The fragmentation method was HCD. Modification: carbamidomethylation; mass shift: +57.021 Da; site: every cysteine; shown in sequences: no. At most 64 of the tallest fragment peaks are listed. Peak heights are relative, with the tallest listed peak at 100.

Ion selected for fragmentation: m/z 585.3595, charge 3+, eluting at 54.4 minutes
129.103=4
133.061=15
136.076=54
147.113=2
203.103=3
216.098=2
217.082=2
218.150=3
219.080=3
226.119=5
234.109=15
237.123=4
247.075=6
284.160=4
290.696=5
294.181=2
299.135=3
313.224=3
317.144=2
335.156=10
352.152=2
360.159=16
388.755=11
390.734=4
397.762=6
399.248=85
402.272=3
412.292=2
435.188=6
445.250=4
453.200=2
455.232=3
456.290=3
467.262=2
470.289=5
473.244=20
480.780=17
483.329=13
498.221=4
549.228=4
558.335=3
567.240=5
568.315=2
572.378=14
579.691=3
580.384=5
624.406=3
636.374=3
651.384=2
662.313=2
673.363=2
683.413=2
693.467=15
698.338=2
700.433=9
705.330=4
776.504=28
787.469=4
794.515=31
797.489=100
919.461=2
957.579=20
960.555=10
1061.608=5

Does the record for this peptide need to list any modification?
Yes (acetylation on the N-terminus).

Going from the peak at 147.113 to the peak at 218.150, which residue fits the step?
That is a gap of 71.037, so it matches alanine (A) (residue mass 71.037).

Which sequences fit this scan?
(ac)-KKLAPITYPQGLALAK
Est. probability: 98%
Runners-up: none close

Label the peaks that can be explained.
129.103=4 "y(1)-H2O"
133.061=15 "?"
136.076=54 "immonium Y"
147.113=2 "y(1)"
203.103=3 "?"
216.098=2 "?"
217.082=2 "?"
218.150=3 "y(2)"
219.080=3 "?"
226.119=5 "internal PQ"
234.109=15 "?"
237.123=4 "?"
247.075=6 "?"
284.160=4 "?"
290.696=5 "b(5)++"
294.181=2 "?"
299.135=3 "?"
313.224=3 "y(3)-H2O"
317.144=2 "?"
335.156=10 "?"
352.152=2 "?"
360.159=16 "?"
388.755=11 "b(7)-H2O++"
390.734=4 "y(8)-NH3++"
397.762=6 "b(7)++"
399.248=85 "y(8)++"
402.272=3 "y(4)"
412.292=2 "b(3)"
435.188=6 "?"
445.250=4 "?"
453.200=2 "?"
455.232=3 "?"
456.290=3 "?"
467.262=2 "internal PQGLA"
470.289=5 "b(8)-H2O++"
473.244=20 "?"
480.780=17 "y(9)++"
483.329=13 "b(4)"
498.221=4 "?"
549.228=4 "?"
558.335=3 "?"
567.240=5 "?"
568.315=2 "?"
572.378=14 "y(6)"
579.691=3 "?"
580.384=5 "b(5)"
624.406=3 "?"
636.374=3 "y(12)++"
651.384=2 "?"
662.313=2 "?"
673.363=2 "?"
683.413=2 "y(7)-NH3"
693.467=15 "b(6)"
698.338=2 "?"
700.433=9 "y(7)"
705.330=4 "?"
776.504=28 "b(7)-H2O"
787.469=4 "?"
794.515=31 "b(7)"
797.489=100 "y(8)"
919.461=2 "?"
957.579=20 "b(8)"
960.555=10 "y(9)"
1061.608=5 "y(10)"

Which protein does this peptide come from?
Ras-related C3 botulinum toxin substrate 2 (RAC2, P15153), residues 132 to 147.

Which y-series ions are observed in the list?
y1, y2, y4, y6, y7, y8, y9, y10 and y12.

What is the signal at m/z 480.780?
The peak at m/z 480.780 is y(9)++: the last 9 residues (YPQGLALAK), charge 2+.